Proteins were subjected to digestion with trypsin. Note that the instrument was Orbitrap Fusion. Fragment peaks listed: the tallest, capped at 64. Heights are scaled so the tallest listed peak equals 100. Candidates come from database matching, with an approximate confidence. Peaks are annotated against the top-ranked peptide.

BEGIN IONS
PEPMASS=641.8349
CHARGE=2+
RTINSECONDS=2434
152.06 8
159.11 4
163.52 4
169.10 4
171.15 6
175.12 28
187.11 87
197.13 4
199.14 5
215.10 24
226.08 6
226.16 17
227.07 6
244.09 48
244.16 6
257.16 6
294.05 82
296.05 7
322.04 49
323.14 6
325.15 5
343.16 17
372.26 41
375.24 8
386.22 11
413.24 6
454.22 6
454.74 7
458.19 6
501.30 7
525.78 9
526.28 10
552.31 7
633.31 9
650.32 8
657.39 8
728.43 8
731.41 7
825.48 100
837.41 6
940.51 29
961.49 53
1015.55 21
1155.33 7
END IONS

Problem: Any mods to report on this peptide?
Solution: No.

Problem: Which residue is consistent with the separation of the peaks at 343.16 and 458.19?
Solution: Difference 115.03, in line with aspartate (D) (residue mass 115.03).

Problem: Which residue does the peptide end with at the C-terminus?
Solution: It is lysine (K).

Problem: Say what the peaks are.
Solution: {"372.26": "y3 +PKK", "501.30": "y4 +E", "657.39": "y6 +GV", "728.43": "y7 +A", "825.48": "y8 +P", "413.24": "y8(2+)", "940.51": "y9 +D", "215.10": "b2 +DV", "343.16": "b3 +Q", "458.19": "b4 +D", "525.78": "y10-H2O(2+)", "325.15": "b3-H2O", "187.11": "a2", "169.10": "int PA", "226.16": "int PK", "244.09": "int QD", "526.28": "y10-H2O(2+)+i"}

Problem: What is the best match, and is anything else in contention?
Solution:
#1 DVQDPAGVEPKK 98%

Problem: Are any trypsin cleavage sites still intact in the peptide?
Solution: 1, located after K11.

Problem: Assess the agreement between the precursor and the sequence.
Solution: The calculated m/z comes out at 641.8355, for an error of -1.0 ppm.

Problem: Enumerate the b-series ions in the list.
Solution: b2, b3 and b4.